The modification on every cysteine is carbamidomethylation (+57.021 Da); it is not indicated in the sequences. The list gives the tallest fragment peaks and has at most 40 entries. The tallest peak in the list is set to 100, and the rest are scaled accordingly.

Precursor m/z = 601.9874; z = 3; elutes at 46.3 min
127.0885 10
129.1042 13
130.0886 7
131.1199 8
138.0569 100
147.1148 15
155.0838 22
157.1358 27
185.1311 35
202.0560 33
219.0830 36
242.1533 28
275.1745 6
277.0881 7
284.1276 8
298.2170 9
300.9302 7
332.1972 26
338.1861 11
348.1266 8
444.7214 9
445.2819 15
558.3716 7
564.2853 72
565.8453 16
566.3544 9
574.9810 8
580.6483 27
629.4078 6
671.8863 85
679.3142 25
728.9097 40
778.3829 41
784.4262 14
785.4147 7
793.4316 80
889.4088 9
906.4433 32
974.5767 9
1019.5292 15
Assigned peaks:
  129.1042 y1-H2O+
  130.0886 y1-NH3+
  147.1148 y1+
  155.0838 b2-CH4SO+
  219.0830 b2+
  275.1745 y3+
  284.1276 b3-CH4SO+
  332.1972 y4+
  348.1266 b3+
  445.2819 y5+
  558.3716 y6+
  565.8453 y11++
  580.6483 precursor-CH4SO+++
  629.4078 y7+
  671.8863 y13++
  728.9097 y14++
  784.4262 y15-H2O++
  793.4316 y15++
  974.5767 y10+
Best candidate: AM(ox)ENPDRPFTAIIGGAK 90%
Mods: oxidation on M2 | Monoisotopic mass: 1802.8985 Da | Bonds covered: 11 of 16 | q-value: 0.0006 | Organism: Brochothrix thermosphacta
Further peaks fit a co-eluting peptide: ALLQVDPEYR/2 at m/z 602.33, with b2+ 185.1311, b3+ 298.2170, y2+ 338.1861, y4+ 564.2853, y5+ 679.3142, y6+ 778.3829, y7+ 906.4433, y8+ 1019.5292

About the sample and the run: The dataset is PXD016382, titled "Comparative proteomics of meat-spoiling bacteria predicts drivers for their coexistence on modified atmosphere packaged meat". Sample conditions: material: bacterial cells; medium: meat simulation medium; time: exponential growth phase. Proteins were cut into peptides with trypsin. Acquired on Q Exactive HF-X with HCD.